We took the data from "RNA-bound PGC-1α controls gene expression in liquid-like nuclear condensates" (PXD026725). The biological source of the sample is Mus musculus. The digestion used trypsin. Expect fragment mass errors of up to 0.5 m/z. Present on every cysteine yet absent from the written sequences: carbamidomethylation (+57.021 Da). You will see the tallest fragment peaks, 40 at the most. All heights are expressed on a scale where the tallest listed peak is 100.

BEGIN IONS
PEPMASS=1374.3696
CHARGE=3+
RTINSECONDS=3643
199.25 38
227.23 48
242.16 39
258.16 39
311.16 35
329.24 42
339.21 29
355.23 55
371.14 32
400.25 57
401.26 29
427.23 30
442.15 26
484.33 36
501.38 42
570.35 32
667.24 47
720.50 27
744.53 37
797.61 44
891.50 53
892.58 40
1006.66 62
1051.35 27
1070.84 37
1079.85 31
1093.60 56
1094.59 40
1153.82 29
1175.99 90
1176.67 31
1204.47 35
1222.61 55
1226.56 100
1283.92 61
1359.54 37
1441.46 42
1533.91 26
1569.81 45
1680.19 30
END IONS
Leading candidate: ILQEAQNLM(ox)ALTNVDTPLKGGLNTPLHESDFSGVTPQR 99%
PTMs: oxidation on M9 | Chemical formula: C178H290N50O60S | Precursor error: -0.7 ppm | Share of listed intensity explained: 61% | Bond coverage: 16 of 37 | Order not shown by the fragments: A5-N7, L8-V14, D15-T16, P17-L18, K19-T24, P25-L26, S29-D30, G33-V34, P36-R38
Marked peaks:
199.25,a2
227.23,b2
329.24,y6^2+
355.23,b3
400.25,y3
484.33,b4
501.38,y4
744.53,y7
797.61,b7
891.50,y8
1006.66,y19^2+ or y9
1070.84,y20^2+
1093.60,y10
1094.59,y10 M+1
1175.99,y22^2+
1222.61,y11
1226.56,y23^2+ or b23^2+
1283.92,y24^2+
1359.54,y12
1569.81,y14